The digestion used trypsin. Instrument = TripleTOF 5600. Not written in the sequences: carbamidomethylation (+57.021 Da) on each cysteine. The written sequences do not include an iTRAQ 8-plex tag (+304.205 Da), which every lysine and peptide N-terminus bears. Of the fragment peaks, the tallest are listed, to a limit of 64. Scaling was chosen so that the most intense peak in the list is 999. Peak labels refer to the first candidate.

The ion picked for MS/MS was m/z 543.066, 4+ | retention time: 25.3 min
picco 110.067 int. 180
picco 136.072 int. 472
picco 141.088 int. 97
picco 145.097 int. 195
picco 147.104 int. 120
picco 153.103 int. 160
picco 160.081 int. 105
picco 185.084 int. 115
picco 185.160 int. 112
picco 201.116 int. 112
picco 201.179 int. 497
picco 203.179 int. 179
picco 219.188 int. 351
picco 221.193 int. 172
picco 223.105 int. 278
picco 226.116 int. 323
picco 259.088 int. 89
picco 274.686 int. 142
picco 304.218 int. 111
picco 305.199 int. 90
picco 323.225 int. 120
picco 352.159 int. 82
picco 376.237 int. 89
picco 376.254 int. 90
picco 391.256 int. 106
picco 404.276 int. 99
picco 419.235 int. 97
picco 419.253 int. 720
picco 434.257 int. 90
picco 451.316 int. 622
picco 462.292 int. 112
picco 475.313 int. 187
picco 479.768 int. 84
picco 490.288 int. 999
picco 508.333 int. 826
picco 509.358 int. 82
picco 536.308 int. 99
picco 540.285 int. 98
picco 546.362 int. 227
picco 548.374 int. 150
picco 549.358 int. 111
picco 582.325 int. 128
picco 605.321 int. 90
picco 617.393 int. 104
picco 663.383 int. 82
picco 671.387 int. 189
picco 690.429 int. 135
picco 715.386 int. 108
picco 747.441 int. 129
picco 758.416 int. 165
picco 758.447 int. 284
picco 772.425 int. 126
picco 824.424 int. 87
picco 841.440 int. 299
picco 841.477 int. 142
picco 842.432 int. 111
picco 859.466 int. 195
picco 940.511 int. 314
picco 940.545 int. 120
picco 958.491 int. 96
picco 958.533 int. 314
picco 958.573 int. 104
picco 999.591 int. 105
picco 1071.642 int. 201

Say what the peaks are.
451.316	y(1) +K
508.333	y(2) +G
758.447	y(4) +SY
999.591	y(7) +GAI
419.253	b(1) +N
490.288	b(2) +A
772.425	b(5) +PQG
859.466	b(6) +S
958.533	b(7) +V
841.440	b(6)-H2O
842.432	b(6)-NH3
940.511	b(7)-H2O
391.256	a(1)
462.292	a(2)
226.116	int(PQ)
582.325	int(PQGSVL)

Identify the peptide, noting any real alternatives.
NAPQGSVLVGAISYGK
Probability correct: 99%
Not ruled out: none close

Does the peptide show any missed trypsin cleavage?
Count: 0.

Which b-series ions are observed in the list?
b1, b2, b5, b6 and b7.